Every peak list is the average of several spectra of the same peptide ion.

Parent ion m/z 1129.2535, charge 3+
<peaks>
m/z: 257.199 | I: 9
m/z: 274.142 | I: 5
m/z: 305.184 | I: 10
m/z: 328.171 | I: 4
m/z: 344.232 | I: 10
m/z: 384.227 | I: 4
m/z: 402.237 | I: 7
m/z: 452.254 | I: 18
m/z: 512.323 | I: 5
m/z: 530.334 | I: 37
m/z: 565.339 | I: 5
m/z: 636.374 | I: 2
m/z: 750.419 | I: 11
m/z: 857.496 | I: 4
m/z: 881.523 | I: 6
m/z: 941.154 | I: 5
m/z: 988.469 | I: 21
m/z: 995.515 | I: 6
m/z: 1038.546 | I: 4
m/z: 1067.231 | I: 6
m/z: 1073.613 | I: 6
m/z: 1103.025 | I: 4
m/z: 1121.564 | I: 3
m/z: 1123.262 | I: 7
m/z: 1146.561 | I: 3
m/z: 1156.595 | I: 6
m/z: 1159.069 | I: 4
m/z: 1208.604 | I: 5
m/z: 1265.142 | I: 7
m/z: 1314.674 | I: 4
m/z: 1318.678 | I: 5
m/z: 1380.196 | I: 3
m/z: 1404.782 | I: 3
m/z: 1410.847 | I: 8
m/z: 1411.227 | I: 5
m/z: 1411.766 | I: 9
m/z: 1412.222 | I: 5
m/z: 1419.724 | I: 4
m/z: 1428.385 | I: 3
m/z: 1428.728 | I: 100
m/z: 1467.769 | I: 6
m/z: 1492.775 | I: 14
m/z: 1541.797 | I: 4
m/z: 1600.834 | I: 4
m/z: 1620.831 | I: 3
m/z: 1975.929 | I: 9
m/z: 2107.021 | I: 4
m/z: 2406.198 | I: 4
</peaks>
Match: SVSKKPMVLVILDGYGYREEQQDNAIFSAK [99%]
Mods: none; Theoretical neutral mass: 3384.7388 Da; Bonds covered: 16 of 29
Peaks accounted for: {"257.199": "int(KK)", "274.142": "b3", "305.184": "y3", "328.171": "int(PMV)", "344.232": "int(SKK)", "384.227": "b4-H2O", "402.237": "b4", "452.254": "y4", "512.323": "b5-H2O", "530.334": "b5", "565.339": "y5", "636.374": "y6", "750.419": "y7", "857.496": "b8", "988.469": "y17^2+", "1067.231": "y28^3+", "1121.564": "y10", "1123.262": "prec-H2O^3+", "1159.069": "y20^2+", "1208.604": "y21^2+", "1265.142": "y22^2+", "1314.674": "y23^2+", "1318.678": "b23^2+", "1380.196": "y24^2+", "1410.847": "b13", "1411.227": "b25^2+", "1419.724": "y25-H2O^2+", "1428.728": "y25^2+", "1467.769": "b26^2+", "1492.775": "y26^2+", "1975.929": "y17"}

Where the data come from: The biological source of the sample is Escherichia coli. Peptides were fragmented with HCD.